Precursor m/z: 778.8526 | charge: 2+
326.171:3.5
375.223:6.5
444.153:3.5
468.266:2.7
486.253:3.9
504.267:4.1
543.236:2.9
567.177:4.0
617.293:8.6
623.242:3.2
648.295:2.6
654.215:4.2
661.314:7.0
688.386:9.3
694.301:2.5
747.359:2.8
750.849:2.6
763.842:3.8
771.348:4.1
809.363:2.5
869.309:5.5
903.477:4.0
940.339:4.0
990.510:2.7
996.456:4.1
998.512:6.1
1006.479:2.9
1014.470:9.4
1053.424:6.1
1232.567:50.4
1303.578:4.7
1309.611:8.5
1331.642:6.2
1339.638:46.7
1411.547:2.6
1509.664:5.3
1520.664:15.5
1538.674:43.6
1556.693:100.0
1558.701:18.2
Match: GC(+57.02)PEVSSQALEDLK plus an aluminium ion in place of three protons (+23.958 Da), site not determined
Confidence: good, 90%
Protein match: Thrombospondin type 3 repeat-containing protein (SAMN05444388_109118, A0A1M5S404)
Annotation:
326.171:3.5 <?>
375.223:6.5 <y3>
444.153:3.5 <?>
468.266:2.7 <?>
486.253:3.9 <y4-H2O>
504.267:4.1 <y4>
543.236:2.9 <?>
567.177:4.0 <b5>
617.293:8.6 <?>
623.242:3.2 <?>
648.295:2.6 <?>
654.215:4.2 <b6>
661.314:7.0 <y12-H2O^2>
688.386:9.3 <y6>
694.301:2.5 <?>
747.359:2.8 <?>
750.849:2.6 <?>
763.842:3.8 <?>
771.348:4.1 <?>
809.363:2.5 <?>
869.309:5.5 <b8>
903.477:4.0 <y8>
940.339:4.0 <b9>
990.510:2.7 <y9>
996.456:4.1 <?>
998.512:6.1 <?>
1006.479:2.9 <?>
1014.470:9.4 <?>
1053.424:6.1 <b10>
1232.567:50.4 <?>
1303.578:4.7 <?>
1309.611:8.5 <?>
1331.642:6.2 <?>
1339.638:46.7 <y12>
1411.547:2.6 <?>
1509.664:5.3 <?>
1520.664:15.5 <?>
1538.674:43.6 <?>
1556.693:100.0 <?>
1558.701:18.2 <?>

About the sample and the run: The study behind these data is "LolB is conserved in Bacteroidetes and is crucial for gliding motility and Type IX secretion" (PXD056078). The biological material was derived from Flavobacterium johnsoniae. Enzymatic digestion was performed using trypsin. Instrument = timsTOF Pro.